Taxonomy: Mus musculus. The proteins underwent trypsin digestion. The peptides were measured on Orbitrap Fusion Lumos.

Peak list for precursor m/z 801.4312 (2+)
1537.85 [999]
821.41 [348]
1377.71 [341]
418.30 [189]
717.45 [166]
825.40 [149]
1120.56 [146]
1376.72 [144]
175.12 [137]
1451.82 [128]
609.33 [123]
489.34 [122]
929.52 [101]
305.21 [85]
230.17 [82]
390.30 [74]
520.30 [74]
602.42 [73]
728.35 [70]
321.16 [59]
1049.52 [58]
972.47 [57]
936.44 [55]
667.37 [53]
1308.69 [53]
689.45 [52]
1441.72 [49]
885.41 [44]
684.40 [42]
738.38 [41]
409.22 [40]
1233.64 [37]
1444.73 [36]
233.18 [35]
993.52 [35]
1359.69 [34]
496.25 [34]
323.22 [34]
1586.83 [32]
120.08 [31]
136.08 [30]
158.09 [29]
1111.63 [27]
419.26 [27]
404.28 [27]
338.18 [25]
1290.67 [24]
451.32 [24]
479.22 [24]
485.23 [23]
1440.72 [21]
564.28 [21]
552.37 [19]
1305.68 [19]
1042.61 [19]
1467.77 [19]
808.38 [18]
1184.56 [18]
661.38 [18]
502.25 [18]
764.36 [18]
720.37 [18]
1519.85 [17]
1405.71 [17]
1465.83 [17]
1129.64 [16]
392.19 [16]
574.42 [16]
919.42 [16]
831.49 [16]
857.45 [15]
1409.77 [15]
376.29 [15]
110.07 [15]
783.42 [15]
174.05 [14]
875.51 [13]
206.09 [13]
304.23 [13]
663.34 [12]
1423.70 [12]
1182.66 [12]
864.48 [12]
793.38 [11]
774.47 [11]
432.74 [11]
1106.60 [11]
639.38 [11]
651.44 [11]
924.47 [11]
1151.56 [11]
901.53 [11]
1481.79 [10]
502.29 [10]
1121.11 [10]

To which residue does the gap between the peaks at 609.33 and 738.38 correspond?
The gap equals 129.05 and corresponds to glutamate (E), which has a residue mass of 129.04.

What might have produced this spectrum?
1) (tmtpro)-LALDM(ox)EISAYR [very strong]

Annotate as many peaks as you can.
136.08: imm Y, 158.09: y1-NH3, 175.12: y1, 305.21: tag ion, 321.16: y2-NH3, 338.18: y2, 390.30: a1, 392.19: y3-NH3, 409.22: y3, 418.30: b1, 479.22: y4-NH3, 489.34: b2, 496.25: y4, 574.42: a3, 602.42: b3, 609.33: y5, 689.45: a4, 717.45: b4, 720.37: y6-H2O, 738.38: y6, 821.41: y7-CH4SO, 864.48: b5, 885.41: y7, 929.52: b6-CH4SO, 936.44: y8-CH4SO, 993.52: b6, 1042.61: b7-CH4SO, 1049.52: y9-CH4SO, 1106.60: b7, 1120.56: y10-CH4SO, 1129.64: b8-CH4SO, 1184.56: y10

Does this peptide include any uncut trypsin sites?
No.

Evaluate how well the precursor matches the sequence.
Against the calculated m/z of 801.4300, the error is +1.4 ppm.

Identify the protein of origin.
Lamin-B1 (Lmnb1, P14733), residues 369 to 379; the same sequence is also encoded elsewhere (other genes: 1).